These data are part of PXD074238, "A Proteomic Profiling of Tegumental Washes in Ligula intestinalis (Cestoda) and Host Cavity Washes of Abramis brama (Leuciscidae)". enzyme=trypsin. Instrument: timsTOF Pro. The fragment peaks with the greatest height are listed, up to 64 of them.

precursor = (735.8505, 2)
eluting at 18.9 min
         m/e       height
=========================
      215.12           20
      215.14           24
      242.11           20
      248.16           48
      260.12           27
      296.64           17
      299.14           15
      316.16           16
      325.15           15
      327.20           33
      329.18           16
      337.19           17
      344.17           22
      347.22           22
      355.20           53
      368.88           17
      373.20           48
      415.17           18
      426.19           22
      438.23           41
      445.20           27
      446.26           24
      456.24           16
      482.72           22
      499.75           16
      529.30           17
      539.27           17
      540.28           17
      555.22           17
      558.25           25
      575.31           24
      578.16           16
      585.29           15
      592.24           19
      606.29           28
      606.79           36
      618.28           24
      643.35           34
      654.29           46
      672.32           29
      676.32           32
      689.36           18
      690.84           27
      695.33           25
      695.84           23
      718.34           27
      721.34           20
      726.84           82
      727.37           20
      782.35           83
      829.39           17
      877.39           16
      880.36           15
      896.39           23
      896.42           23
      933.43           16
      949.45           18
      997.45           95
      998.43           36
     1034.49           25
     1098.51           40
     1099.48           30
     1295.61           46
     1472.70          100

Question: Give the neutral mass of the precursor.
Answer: 1469.686 Da, found by subtracting 1.00728 from the m/z and multiplying the difference by 2.

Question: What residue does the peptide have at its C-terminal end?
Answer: The residue is lysine (K).

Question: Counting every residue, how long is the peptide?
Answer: Peptide length = 13 residues.

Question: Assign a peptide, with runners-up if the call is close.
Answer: {"TGTLTTNQM[Oxidation]C[Carbamidomethyl]VTK": "99%"}

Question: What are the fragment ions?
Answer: 242.11 (b3-H2O); 248.16 (y2); 260.12 (b3); 347.22 (y3); 355.20 (b4-H2O); 373.20 (b4); 445.20 (internal TTNQ); 456.24 (b5-H2O); 575.31 (b6); 606.29 (y10^2); 606.79 (y10^2 13C); 654.29 (y5); 672.32 (b7-NH3); 676.32 (y12-H2O^2); 726.84 (p-H2O^2); 782.35 (y6); 896.39 (y7); 997.45 (y8); 1034.49 (y9-CH4SO); 1098.51 (y9); 1295.61 (y11-NH3)

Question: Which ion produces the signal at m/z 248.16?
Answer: For m/z 248.16, the assignment is y2: the last 2 residues (TK), charge 1+.

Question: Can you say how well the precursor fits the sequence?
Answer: The calculated m/z is 735.8500, so the error is +0.7 ppm.

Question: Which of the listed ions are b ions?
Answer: b3, b4 and b6.